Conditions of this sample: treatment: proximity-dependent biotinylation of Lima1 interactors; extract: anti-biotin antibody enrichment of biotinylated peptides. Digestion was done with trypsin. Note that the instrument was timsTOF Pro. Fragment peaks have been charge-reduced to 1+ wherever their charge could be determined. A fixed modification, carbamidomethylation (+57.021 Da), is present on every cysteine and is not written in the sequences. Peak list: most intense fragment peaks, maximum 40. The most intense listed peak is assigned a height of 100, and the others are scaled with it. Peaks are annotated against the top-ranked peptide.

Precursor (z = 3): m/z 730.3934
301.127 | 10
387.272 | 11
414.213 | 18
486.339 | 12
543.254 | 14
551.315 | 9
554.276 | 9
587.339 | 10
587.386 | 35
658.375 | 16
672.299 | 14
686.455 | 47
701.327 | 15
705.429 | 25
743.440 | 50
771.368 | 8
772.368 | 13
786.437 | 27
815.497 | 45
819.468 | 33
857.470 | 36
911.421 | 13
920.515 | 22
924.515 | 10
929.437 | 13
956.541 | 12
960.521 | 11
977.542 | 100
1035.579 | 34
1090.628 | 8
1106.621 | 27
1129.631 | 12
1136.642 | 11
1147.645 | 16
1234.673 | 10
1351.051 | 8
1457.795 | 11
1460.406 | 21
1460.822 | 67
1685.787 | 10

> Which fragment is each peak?
y9 977.542
y7 819.468
y6 705.429
y8 920.515
b3 414.213
y11 1147.645
b5 672.299
b4 543.254
b8 929.437
b8-H2O 911.421
y11-H2O 1129.631
y9-NH3 960.521
b2 301.127
y10 1090.628
b6 771.368

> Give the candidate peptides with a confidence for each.
  NWIEEVTGLGIGTNFQLGLK [firm]